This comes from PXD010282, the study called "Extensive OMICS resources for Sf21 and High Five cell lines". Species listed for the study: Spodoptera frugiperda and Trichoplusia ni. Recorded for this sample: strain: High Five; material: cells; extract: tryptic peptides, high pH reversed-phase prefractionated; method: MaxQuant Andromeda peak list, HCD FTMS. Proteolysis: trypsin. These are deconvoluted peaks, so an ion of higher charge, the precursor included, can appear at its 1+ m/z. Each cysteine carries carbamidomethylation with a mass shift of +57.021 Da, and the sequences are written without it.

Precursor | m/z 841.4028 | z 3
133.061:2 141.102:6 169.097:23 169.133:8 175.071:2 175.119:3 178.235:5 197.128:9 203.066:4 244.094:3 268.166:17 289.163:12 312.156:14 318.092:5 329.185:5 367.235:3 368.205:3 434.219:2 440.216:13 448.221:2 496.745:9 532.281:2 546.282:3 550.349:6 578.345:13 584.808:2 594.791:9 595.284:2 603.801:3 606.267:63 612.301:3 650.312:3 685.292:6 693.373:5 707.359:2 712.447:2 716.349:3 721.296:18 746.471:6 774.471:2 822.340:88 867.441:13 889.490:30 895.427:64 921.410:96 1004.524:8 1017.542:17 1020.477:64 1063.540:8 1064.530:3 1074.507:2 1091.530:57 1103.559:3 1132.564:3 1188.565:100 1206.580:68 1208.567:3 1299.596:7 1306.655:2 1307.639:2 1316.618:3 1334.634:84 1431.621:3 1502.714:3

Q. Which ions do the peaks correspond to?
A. 175.119 = y1 +R, 289.163 = y2 +N, 606.267 = y5 +GME, 721.296 = y6 +D, 822.340 = y7 +T, 921.410 = y8 +V, 1020.477 = y9 +V, 1188.565 = y11 +PA, 594.791 = y11 2+, 1316.618 = y12 +Q, 203.066 = b2 +SD, 318.092 = b3 +D, 685.292 = b6 +PNR, 895.427 = b8 +PL, 448.221 = b8 2+, 496.745 = b9 2+ +P, 1091.530 = b10 +V, 546.282 = b10 2+, 1206.580 = b11 +D, 603.801 = b11 2+, 1334.634 = b12 +Q, 716.349 = b13 2+ +P, 1502.714 = b14 +A, 1299.596 = y12-NH3, 650.312 = y12-NH3 2+, 1074.507 = b10-NH3, 595.284 = b11-NH3 2+, 175.071 = a2, 141.102 = int(PA-CO), 169.097 = int(PA), 169.133 = int(PV-CO), 197.128 = int(PV), 244.094 = int(DQ), 268.166 = int(PAV), 312.156 = int(PVD), 367.235 = int(PAVV), 368.205 = int(PNR), 440.216 = int(PVDQ), 578.345 = int(PNRPL)

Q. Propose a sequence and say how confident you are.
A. SDDPNRPLPVDQPAVVTDGMENR, probability 0.99

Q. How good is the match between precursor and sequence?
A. The calculated value is m/z 841.4028, and the resulting error is -0.1 ppm.

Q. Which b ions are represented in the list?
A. b2, b3, b6, b8, b9, b10, b11, b12, b13 and b14.